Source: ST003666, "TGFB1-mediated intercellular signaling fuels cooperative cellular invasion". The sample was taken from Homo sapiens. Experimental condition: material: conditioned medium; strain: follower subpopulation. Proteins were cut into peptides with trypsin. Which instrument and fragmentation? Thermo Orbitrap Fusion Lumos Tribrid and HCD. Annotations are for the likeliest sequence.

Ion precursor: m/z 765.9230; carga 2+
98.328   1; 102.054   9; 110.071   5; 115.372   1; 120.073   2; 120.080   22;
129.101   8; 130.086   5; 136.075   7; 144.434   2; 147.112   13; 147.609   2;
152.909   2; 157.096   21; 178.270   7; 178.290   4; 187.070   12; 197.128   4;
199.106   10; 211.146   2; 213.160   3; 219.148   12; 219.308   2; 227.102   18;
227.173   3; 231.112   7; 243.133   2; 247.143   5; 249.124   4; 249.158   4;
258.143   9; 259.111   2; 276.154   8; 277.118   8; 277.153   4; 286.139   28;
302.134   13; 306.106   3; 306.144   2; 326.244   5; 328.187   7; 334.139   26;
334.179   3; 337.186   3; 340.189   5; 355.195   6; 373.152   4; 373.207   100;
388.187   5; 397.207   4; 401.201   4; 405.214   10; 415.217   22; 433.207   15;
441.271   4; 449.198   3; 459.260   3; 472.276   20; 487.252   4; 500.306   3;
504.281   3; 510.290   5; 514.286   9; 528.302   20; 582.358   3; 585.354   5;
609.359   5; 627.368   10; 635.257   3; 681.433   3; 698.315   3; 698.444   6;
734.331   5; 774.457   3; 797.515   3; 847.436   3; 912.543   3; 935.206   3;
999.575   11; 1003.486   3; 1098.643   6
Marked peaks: 147.112 -> y1+; 276.154 -> y2+; 373.207 -> y3+; 472.276 -> y4+; 585.354 -> y5+; 698.444 -> y6+; 797.515 -> y7+; 912.543 -> y8+; 999.575 -> y9+; 1098.643 -> y10+; 157.096 -> b2+; 286.139 -> b3+; 433.207 -> b4+; 734.331 -> b7+; 130.086 -> y1-NH3+; 355.195 -> y3-H2O+; 129.101 -> a2+; 258.143 -> a3+; 405.214 -> a4+; 187.070 -> internal-GE; 197.128 -> internal-VP; 199.106 -> internal-PE-CO; 213.160 -> internal-VL; 219.148 -> internal-FV-CO; 227.102 -> internal-PE; 227.173 -> internal-LL; 247.143 -> internal-FV; 249.124 -> internal-EF-CO; 277.118 -> internal-EF; 302.134 -> internal-VSD; 326.244 -> internal-VLL; 328.187 -> internal-DVL; 334.139 -> internal-GEF; 401.201 -> internal-VSDV; 415.217 -> internal-SDVL; 441.271 -> internal-DVLL; 449.198 -> internal-FVSD; 102.054 -> imm. E; 120.080 -> imm. F
Matches:
1. VGEFVSDVLLVPEK: 99%
PTMs: none; Formula: C71H115N15O22; Matched intensity: 73%; Bonds covered: 12 of 13; Protein's organism: Homo sapiens; Residues the ladder does not order: V1-G2